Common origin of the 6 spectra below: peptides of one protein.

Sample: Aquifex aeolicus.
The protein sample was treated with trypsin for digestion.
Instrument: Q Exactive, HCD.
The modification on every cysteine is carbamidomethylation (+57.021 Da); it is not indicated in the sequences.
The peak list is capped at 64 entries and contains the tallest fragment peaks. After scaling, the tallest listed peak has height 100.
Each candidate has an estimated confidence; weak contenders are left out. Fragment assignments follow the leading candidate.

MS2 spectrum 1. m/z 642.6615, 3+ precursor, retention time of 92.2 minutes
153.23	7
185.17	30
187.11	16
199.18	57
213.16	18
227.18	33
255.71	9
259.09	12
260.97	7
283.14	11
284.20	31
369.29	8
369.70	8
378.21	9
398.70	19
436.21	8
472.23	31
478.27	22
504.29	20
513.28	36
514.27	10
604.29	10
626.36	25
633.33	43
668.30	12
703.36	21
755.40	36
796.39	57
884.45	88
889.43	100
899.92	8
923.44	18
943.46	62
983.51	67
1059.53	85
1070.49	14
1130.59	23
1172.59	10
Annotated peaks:
259.09,EE internal
378.21,b6++
398.70,y6++
472.23,y7++
504.29,y4
513.28,b4
626.36,b5
633.33,y5
755.40,b6
796.39,y6
884.45,b7
943.46,y7
983.51,b8
1130.59,b9
Likeliest peptide: RINEIEEVFYENSRK (prob. 99%)
Likely interfering peptide: LLGIGEVEAQEK (2+), giving b2 227.18, b3 284.20, y5 604.29, y6 703.36, y8 889.43, y10 1059.53

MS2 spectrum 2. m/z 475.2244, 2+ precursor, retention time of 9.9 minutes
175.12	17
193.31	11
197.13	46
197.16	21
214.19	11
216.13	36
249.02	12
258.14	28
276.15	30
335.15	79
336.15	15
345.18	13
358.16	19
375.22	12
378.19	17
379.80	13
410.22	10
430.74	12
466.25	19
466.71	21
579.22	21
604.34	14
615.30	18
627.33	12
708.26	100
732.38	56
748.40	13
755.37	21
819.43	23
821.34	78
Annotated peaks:
175.12,y1
214.19,a2
335.15,y2
466.71,parent-NH3++
579.22,y4
615.30,b5
708.26,y5
821.34,y6
Likeliest peptide: KIEEDCR (prob. 99%)

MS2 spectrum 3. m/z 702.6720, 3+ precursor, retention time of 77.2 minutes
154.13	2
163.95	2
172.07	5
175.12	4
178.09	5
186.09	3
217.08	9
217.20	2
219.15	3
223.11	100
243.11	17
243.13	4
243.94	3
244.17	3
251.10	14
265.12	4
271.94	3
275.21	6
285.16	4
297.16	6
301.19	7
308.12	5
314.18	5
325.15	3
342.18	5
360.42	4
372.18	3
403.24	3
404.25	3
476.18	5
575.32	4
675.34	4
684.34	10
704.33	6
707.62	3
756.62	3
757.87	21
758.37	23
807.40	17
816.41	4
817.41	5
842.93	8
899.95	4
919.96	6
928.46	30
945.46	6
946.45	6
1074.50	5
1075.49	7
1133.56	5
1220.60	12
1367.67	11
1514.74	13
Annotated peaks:
172.07,GN internal
186.09,NA internal
223.11,a2
243.11,GNA internal
251.10,b2
275.21,y2
285.16,NAV internal
308.12,b3
342.18,GNAV internal
404.25,y3
476.18,b5-NH3
675.34,y11-H2O++
684.34,y11++
757.87,y12++
758.37,y12++ iso1
807.40,y13++
842.93,y14++
899.95,y15++
928.46,y16++
1133.56,y9
1220.60,y10
1367.67,y11
1514.74,y12
Likeliest peptide: SYGNAVFFSDEKEEVEKK (prob. 99%)

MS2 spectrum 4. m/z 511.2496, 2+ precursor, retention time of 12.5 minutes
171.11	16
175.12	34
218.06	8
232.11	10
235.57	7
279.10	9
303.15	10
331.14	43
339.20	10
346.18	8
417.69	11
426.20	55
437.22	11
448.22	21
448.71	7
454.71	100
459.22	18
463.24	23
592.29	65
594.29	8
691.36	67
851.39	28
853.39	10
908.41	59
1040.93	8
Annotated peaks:
171.11,b2
175.12,y1
218.06,GC internal
303.15,a3
331.14,b3
346.18,y5++
426.20,y6++
454.71,y7++
463.24,y3
592.29,y4
691.36,y5
851.39,y6
908.41,y7
Likeliest peptide: LGCVECKR (prob. 99%)

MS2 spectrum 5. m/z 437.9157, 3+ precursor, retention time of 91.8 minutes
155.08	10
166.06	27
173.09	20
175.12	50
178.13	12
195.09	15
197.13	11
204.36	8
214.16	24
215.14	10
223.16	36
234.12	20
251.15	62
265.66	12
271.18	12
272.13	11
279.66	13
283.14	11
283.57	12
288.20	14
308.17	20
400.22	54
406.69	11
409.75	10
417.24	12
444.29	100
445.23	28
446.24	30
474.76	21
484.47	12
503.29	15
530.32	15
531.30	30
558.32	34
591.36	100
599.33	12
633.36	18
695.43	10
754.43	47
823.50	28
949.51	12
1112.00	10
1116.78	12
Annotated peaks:
175.12,y1
195.09,GH internal
223.16,a2
251.15,b2
271.18,y2-NH3
279.66,b5++
288.20,y2
308.17,HLG internal
400.22,y10+++
444.29,y4
445.23,HLGH internal
446.24,y7++
474.76,y8++
530.32,a5
531.30,y9++
558.32,b5
591.36,y5
754.43,y6
Likeliest peptide: LHLGHYFGVIR (prob. 99%)

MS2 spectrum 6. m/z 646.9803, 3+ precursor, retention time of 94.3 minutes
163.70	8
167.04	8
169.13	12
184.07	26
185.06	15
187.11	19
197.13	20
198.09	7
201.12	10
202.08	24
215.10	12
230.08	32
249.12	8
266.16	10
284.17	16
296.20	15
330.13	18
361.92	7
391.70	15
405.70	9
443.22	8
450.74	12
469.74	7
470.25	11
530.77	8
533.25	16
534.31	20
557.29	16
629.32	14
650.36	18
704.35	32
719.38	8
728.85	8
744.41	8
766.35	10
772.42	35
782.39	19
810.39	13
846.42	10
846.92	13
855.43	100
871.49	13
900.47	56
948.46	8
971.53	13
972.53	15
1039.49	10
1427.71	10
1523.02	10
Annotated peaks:
169.13,PV-CO internal
197.13,PV internal
202.08,a2
230.08,b2
266.16,y2-H2O
284.17,y2
450.74,y7++
470.25,y3
557.29,y4
650.36,PGRPEI internal
704.35,y5
766.35,b7
846.42,y14-H2O++
846.92,y14-NH3++
855.43,y14++
900.47,y7
Likeliest peptide: NDPGRPEICPVFSWHK (prob. 99%)

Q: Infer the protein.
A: Tryptophan--tRNA ligase (trpS, O67115).

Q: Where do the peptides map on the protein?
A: LHLGHYFGVIR (13-23), SYGNAVFFSDEKEEVEKK (265-282), NDPGRPEICPVFSWHK (296-311), KIEEDCR (322-328), LGCVECKR (332-339), RINEIEEVFYENSRK (362-376).

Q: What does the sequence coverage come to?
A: The coverage comes to 75 of 395 residues, or 19%.